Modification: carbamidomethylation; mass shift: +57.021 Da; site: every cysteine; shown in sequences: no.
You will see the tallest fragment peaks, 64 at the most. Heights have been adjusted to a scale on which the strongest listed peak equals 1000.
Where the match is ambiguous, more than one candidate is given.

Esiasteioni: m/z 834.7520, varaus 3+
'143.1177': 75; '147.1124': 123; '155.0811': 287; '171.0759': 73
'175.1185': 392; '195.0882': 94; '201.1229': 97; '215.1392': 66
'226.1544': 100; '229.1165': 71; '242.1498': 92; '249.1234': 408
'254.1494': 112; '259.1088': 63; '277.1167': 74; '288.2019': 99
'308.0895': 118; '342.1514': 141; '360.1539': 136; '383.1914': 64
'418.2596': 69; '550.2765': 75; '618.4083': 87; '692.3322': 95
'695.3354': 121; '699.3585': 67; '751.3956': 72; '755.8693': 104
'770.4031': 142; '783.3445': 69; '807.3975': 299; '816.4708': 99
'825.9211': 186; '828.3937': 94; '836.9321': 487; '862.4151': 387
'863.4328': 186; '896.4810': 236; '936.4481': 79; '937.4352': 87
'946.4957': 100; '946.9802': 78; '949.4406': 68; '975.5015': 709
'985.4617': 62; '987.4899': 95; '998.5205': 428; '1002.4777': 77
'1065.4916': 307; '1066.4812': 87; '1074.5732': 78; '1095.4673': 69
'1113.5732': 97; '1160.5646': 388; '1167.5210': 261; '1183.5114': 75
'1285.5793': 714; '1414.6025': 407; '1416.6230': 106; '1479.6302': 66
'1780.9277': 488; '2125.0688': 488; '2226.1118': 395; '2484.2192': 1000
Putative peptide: EFTESQLQEGK(me)HVIGLQMGSNR (prob. 30%); else EFTESQLQE(me)GKHVIGLQMGSNR (prob. 10%)
The doubt is over which residue is modified.
Measured neutral mass: 2501.234 Da
Annotation under the best match: 175.1185 y1, 249.1234 a2, 259.1088 b2-H2O, 277.1167 b2, 360.1539 b3-H2O, 770.4031 y14^2, 825.9211 y15-NH3^2, 862.4151 y8, 946.4957 y17-NH3^2, 975.5015 y9, 998.5205 y18^2, 1074.5732 y10, 1113.5732 y20^2, 1780.9277 y16, 2125.0688 y19, 2226.1118 y20

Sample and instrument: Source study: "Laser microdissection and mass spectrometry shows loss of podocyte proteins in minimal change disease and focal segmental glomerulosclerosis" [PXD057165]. Taxon: Homo sapiens. Experimental condition: material: kidney glomeruli (laser-microdissected, FFPE biopsy); clinical group: primary focal segmental glomerulosclerosis. Peptides were produced with trypsin as the protease. The data come from Q Exactive.